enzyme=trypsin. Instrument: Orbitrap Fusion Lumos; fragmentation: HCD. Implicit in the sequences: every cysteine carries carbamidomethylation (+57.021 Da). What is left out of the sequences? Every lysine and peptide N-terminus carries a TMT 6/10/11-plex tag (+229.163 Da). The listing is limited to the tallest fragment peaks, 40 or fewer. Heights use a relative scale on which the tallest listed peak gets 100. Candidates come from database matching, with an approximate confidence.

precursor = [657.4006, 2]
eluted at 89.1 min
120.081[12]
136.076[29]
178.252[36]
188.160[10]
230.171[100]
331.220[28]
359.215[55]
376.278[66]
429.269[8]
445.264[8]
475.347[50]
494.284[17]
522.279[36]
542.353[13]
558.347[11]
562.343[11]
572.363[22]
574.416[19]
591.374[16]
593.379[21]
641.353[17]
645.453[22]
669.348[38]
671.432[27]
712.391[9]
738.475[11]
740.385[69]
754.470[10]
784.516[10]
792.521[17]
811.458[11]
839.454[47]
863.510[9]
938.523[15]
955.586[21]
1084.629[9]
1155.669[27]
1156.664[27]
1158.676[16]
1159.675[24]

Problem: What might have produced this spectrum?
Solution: {"EYFAVVK": "near certain"}

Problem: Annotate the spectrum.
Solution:
* 120.081 = imm F
* 136.076 = imm Y
* 230.171 = intact tag
* 331.220 = a1
* 359.215 = b1
* 376.278 = y1
* 475.347 = y2
* 494.284 = a2
* 522.279 = b2
* 574.416 = y3
* 641.353 = a3
* 645.453 = y4
* 669.348 = b3
* 712.391 = a4
* 740.385 = b4
* 792.521 = y5
* 811.458 = a5
* 839.454 = b5
* 938.523 = b6
* 955.586 = y6

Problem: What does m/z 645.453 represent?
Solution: The ion y4 accounts for m/z 645.453: the last 4 residues (AVVK), charge 1+.

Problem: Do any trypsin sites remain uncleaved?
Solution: Zero missed sites.